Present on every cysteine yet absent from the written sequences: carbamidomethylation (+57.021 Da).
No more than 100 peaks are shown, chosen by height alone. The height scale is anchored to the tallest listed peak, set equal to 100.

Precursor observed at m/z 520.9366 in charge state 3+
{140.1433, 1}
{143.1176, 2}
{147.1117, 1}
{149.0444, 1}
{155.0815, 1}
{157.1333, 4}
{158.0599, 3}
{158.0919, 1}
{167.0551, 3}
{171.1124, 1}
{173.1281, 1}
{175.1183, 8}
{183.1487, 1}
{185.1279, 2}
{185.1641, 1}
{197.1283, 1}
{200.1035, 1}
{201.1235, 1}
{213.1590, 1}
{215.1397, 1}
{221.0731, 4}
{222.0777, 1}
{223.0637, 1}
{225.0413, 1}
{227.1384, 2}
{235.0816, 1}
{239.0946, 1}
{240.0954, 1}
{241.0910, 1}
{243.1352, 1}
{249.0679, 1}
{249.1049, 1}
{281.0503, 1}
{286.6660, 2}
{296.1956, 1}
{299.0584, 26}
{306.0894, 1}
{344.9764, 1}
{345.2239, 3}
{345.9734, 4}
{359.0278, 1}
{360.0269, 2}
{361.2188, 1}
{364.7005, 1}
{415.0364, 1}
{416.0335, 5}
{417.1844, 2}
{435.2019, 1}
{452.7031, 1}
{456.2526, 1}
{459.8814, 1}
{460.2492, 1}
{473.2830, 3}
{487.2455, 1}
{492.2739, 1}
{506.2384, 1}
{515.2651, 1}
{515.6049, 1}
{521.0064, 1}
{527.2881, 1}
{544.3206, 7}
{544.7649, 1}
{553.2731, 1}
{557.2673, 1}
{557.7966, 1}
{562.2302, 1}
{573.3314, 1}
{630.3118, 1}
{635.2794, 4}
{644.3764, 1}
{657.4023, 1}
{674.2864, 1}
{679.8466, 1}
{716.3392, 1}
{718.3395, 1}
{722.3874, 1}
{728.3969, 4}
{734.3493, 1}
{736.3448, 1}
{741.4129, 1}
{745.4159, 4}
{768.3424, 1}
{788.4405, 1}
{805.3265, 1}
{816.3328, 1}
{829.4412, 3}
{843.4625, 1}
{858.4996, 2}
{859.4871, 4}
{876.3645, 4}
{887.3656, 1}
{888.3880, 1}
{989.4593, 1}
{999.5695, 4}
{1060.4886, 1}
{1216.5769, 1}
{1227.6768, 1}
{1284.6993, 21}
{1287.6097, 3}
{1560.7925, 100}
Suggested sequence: unidentified
Neutral mass: 1559.788 Da

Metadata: The specimen is from Homo sapiens. Sample conditions: material: kidney glomeruli (laser-microdissected, FFPE biopsy); clinical group: control (time zero kidney transplant). The sample was digested using trypsin. Spectra were acquired on Q Exactive.